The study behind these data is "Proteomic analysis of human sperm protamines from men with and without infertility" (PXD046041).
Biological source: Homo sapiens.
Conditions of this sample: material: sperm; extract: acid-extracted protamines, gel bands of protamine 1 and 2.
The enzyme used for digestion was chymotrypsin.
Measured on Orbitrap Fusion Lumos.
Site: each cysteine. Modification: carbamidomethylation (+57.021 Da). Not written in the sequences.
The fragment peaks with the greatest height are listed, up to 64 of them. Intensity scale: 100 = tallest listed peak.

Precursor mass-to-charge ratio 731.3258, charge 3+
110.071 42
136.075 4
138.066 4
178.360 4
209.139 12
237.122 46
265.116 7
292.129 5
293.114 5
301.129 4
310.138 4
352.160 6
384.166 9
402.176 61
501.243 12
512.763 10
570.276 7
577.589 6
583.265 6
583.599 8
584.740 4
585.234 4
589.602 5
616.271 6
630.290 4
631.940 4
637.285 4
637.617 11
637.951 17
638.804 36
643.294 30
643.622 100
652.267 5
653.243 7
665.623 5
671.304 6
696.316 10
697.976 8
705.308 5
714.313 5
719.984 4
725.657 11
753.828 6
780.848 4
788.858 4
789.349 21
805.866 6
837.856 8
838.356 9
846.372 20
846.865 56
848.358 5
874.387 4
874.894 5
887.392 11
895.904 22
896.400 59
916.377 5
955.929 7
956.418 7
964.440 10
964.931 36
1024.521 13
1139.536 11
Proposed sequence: TYHVDANDHDQSRKSQQY
P(correct): 0.90
Alternatives: none in contention
Formula: C91H134N30O34
Error: -5.6 ppm
Intensity explained: 50%
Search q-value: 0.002
Species: Homo sapiens
Neutral mass: 2190.956 Da
Fragment ions: 402.18 is b3, 237.12 is a2, 110.07 is imm(H), 638.80 is y10 2+, 643.29 is y16 3+, 895.90 is y15 2+, 846.37 is y14 2+, 1024.52 is y8, 501.24 is b4, 725.66 is precursor-NH3 3+, 1139.54 is y9, 887.39 is y15-NH3 2+, 696.32 is y11 2+, 964.44 is y16 2+, 512.76 is y8 2+, 384.17 is b3-H2O, 838.36 is y14-NH3 2+ iso1, 837.86 is y14-NH3 2+, 570.28 is y9 2+, 265.12 is b2, 955.93 is y16-NH3 2+, 616.27 is b5, 352.16 is HVD internal, 916.38 is b8, 292.13 is y2-H2O, 293.11 is y2-NH3, 788.86 is y13 2+, 310.14 is y2, 630.29 is y10-NH3 2+, 136.08 is imm(Y), 301.13 is YH internal, 584.74 is b10 2+